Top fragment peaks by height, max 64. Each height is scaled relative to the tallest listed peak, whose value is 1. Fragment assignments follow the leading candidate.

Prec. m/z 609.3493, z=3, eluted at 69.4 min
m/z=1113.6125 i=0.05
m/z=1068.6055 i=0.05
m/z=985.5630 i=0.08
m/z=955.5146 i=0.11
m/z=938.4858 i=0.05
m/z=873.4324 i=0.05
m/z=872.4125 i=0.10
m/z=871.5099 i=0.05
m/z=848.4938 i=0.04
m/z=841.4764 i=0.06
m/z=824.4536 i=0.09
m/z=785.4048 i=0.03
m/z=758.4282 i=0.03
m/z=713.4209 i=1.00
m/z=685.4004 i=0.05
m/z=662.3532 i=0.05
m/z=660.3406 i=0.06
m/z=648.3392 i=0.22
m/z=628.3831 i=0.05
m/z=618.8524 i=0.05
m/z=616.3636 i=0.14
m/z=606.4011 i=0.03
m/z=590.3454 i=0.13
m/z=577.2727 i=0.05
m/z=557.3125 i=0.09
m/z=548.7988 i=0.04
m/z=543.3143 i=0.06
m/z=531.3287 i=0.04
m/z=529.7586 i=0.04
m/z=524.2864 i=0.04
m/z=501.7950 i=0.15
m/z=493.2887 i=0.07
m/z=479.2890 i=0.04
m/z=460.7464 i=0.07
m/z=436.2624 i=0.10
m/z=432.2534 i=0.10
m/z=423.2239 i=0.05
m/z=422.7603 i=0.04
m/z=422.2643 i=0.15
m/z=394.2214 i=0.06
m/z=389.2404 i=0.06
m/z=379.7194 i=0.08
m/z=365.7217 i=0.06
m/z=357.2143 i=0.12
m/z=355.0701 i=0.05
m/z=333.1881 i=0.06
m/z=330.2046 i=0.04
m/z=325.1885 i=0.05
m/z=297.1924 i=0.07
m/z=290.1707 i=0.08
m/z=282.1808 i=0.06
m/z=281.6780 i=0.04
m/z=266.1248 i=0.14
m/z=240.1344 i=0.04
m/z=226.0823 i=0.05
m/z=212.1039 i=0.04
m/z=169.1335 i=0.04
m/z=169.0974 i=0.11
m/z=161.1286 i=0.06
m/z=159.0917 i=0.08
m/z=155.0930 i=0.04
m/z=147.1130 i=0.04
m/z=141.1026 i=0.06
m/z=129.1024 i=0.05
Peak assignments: y1 +K (147.1130), y2 +E[+14.0157] (290.1707), y3 +V (389.2404), y6 +GGI (616.3636), y7 +P (713.4209), y7^2 (357.2143), y8 +Q (841.4764), y9 +N (955.5146), y10 +L (1068.6055), y12^2 +PA (618.8524), b2 +HQ (266.1248), b3 +K (394.2214), b5 +PV (590.3454), b7 +PA (758.4282), b7^2 (379.7194), b8 +L (871.5099), b8^2 (436.2624), b9 +N (985.5630), b9^2 (493.2887), b10 +Q (1113.6125), b10^2 (557.3125), y1-18 (129.1024), y8-17 (824.4536), y9-17 (938.4858), b10-17^2 (548.7988), int PA-28 (141.1026), int PA (169.0974), int PGG (212.1039), int PAL (282.1808), int PGGI (325.1885), int PALNQ (524.2864)
Interpretation: HQKPVPALNQPGGIVE[+14.0157]K
Posterior probability: 0.90
PTMs: methylation on E16 | Formula: C82H136N24O23 | Error: +2.8 ppm | Intensity explained: 60% | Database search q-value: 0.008 | Residues the ladder does not order: H1-Q2, P4-V5, P6-A7, G12-I14

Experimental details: Protease used: trypsin. Data were collected with HCD fragmentation on Q Exactive.